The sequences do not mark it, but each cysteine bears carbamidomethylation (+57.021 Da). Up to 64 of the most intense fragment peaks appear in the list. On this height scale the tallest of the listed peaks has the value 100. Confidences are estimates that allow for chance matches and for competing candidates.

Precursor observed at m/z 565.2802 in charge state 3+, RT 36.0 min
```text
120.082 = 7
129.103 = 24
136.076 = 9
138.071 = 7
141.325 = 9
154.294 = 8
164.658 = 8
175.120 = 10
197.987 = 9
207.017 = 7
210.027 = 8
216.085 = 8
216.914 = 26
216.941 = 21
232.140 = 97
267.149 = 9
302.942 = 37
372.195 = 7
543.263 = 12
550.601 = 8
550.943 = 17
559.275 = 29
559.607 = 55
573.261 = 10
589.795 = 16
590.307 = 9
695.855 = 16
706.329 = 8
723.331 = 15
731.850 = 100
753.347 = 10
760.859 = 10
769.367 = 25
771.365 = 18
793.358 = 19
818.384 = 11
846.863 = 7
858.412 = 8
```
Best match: RTEEGPTLSYGRDGR
Estimated confidence: highly likely, 90%
Chemical formula: C69H112N24O26
Monoisotopic mass: 1692.8180 Da
Species: Homo sapiens
Measured neutral mass: 1692.819 Da
Stretches of unproven order: T2-E4, P6-T7, L8-D13
Labelled peaks: imm. Y = 136.076, y1+ = 175.120, y2+ = 232.140, y5-NH3+ = 543.263, parent-H2O+++ = 559.275, parent-NH3+++ = 559.607, b5+ = 573.261, y11++ = 589.795, y6-NH3+ = 706.329, b13-NH3++ = 723.331, b13++ = 731.850, b7-H2O+ = 753.347, y14-NH3++ = 760.859, y14++ = 769.367, b7+ = 771.365, y7-NH3+ = 793.358

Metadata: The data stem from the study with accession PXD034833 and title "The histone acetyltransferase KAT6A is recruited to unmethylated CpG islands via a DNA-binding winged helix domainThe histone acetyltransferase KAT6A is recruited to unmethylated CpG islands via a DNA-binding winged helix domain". The material is from Homo sapiens. Sample conditions: strain: HEK293; material: cells; extract: FLAG immunoprecipitation. Digested with trypsin. Note that the data were acquired on Q Exactive HF with HCD fragmentation.